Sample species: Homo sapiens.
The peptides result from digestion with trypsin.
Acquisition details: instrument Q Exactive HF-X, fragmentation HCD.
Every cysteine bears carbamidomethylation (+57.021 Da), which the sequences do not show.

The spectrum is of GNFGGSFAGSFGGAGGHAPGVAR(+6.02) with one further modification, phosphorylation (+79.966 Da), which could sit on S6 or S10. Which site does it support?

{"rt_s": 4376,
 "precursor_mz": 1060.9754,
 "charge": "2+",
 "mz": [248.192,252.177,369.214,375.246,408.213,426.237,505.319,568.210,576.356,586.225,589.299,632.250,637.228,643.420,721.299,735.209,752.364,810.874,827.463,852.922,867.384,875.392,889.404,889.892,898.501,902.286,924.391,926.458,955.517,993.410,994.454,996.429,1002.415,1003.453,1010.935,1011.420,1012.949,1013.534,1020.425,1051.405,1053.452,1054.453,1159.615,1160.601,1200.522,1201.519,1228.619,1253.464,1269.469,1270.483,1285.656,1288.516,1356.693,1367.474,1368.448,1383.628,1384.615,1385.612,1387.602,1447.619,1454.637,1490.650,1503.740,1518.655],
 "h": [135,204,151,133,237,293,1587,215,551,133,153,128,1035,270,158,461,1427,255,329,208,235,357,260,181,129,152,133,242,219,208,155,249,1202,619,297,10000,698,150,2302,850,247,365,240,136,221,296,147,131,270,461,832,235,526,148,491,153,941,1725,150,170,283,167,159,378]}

A modification at S10 accounts for y15 at 1383.628 and y16 at 1454.637, whereas one at S6 does not. The modified residue is S10: GNFGGSFAGS(+79.97)FGGAGGHAPGVAR(+6.02).

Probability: 99%
Matched peaks:
mz,ion
252.177,y2 +AR(+6.02)
505.319,y5 +PGV
576.356,y6 +A
827.463,y9 +GGH
898.501,y10 +A
955.517,y11 +G
1159.615,y13 +FG
1383.628,y15 +GS(+79.97)
1454.637,y16 +A
1228.619,y14-H3PO4
1285.656,y15-H3PO4
1356.693,y16-H3PO4
1503.740,y17-H3PO4
852.922,y20-H3PO4++
926.458,y21-H3PO4++
721.299,b8-NH3
1011.420,b11-H3PO4
1447.619,b17-H3PO4
1518.655,b18-H3PO4